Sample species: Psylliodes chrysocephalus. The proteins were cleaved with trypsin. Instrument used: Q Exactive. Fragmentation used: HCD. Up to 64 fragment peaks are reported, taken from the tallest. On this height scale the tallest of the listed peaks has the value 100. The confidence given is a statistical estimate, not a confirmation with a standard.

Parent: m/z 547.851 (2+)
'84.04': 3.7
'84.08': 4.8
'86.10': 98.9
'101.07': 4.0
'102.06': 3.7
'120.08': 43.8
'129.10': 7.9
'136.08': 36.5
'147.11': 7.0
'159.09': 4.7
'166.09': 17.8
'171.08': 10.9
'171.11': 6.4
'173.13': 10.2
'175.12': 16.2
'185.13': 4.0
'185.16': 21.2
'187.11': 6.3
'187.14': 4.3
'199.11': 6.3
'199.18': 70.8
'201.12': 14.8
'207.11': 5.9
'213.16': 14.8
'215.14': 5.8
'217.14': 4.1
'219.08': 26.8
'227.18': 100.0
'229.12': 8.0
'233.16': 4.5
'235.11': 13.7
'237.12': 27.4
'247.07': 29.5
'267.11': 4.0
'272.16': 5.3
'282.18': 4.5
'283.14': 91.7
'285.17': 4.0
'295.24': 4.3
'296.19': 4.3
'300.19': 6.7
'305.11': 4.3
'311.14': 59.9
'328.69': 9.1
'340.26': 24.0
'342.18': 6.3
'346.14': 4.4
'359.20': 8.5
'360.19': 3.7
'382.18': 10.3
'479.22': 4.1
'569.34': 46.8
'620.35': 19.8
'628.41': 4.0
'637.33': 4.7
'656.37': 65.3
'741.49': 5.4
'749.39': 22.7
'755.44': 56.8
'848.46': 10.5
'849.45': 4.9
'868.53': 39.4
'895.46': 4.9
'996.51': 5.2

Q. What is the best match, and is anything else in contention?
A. ILIVSPLPSR (confident)

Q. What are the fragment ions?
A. [(227.18, "b2"), (86.10, "imm. L/I"), (199.18, "a2"), (656.37, "y6"), (755.44, "y7"), (569.34, "y5"), (868.53, "y8"), (340.26, "b3"), (185.16, "IV-CO internal"), (175.12, "y1"), (213.16, "IV internal"), (328.69, "y6++"), (359.20, "y3"), (300.19, "IVS internal"), (187.11, "VS internal"), (342.18, "y3-NH3"), (282.18, "IVS-H2O internal"), (285.17, "y5++")]